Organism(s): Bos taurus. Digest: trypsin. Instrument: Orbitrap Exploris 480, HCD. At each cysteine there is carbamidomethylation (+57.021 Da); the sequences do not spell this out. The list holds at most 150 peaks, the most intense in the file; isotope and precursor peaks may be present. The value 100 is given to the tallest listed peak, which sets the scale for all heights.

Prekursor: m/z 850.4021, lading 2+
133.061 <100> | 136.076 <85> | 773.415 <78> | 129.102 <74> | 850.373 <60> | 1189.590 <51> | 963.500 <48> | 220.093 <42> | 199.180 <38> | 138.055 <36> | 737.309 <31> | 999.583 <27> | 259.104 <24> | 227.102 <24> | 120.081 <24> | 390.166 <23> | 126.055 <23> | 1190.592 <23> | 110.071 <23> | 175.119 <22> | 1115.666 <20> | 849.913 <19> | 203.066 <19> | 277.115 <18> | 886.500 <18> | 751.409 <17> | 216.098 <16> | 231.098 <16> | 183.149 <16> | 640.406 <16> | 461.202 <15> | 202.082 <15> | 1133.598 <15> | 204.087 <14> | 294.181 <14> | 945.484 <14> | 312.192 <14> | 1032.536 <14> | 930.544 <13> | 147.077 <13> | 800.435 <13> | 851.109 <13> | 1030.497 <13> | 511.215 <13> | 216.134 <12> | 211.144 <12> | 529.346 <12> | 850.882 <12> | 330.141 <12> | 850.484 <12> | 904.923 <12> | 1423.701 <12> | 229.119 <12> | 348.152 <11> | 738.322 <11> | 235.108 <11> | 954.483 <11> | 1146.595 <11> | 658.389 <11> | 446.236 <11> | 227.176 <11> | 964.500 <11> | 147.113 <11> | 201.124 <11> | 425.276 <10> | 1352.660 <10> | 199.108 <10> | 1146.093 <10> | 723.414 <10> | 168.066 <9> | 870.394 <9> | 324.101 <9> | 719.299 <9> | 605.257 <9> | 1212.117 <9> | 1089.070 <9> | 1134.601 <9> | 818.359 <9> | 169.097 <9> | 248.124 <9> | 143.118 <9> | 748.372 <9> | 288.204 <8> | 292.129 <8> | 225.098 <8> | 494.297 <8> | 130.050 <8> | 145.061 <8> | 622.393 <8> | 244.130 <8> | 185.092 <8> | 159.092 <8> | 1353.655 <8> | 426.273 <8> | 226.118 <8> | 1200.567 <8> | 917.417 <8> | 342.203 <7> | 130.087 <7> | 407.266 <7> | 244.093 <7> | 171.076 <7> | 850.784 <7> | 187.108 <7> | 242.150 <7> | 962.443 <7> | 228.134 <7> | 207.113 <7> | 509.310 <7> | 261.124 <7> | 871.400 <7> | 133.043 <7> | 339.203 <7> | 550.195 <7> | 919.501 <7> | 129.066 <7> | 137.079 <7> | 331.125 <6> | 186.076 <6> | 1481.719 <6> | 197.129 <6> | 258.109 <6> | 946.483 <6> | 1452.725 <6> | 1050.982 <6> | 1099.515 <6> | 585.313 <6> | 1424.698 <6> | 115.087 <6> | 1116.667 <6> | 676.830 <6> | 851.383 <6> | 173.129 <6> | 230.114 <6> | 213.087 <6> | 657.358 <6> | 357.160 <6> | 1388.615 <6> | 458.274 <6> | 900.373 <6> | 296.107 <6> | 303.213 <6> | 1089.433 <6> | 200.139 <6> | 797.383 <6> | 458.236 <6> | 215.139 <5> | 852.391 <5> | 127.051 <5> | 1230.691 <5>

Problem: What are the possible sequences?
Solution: {"KSPLTICYPEYAGSN": "99%"}

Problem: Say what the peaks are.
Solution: 133.061 -> y(1) | 136.076 -> imm Y | 1189.590 -> b(10) | 963.500 -> b(8) | 220.093 -> y(2) | 737.309 -> y(7) | 259.104 -> y(3)-H2O | 390.166 -> internal-YPE | 1190.592 -> b(10) isotope | 203.066 -> y(2)-NH3 | 277.115 -> y(3) | 216.098 -> internal-AGS | 640.406 -> b(6) | 461.202 -> internal-PEYA | 202.082 -> y(2)-H2O | 294.181 -> internal-PLT-H2O | 945.484 -> b(8)-H2O | 312.192 -> internal-PLT | 800.435 -> b(7) | 511.215 -> y(5) | 216.134 -> b(2) | 330.141 -> y(4)-H2O | 1423.701 -> b(12) | 348.152 -> y(4) | 964.500 -> b(8) isotope | 425.276 -> internal-PLTI | 1352.660 -> b(11) | 199.108 -> b(2)-NH3 | 719.299 -> y(7)-H2O | 605.257 -> internal-PEYAGS | 748.372 -> internal-PLTICY | 292.129 -> internal-YAG | 622.393 -> b(6)-H2O | 1353.655 -> b(11) isotope | 426.273 -> b(4) | 509.310 -> b(5)-H2O | 133.043 -> imm C(cam) | 550.195 -> internal-CYPE | 137.079 -> imm Y isotope | 331.125 -> y(4)-NH3 | 946.483 -> b(8)-H2O isotope | 1424.698 -> b(12) isotope | 676.830 -> b(11)++ | 900.373 -> y(8)

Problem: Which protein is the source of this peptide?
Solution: Guanine nucleotide-binding protein G(i) subunit alpha-1 (GNAI1, P63097), residues 280 to 294.

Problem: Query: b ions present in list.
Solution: b2, b4, b6, b7, b8, b10, b11 and b12.

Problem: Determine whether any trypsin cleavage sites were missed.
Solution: No cut occurred after K1, so the count is 1.

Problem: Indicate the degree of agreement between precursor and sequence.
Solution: Since the calculated m/z is 850.4034, the error works out to -1.6 ppm.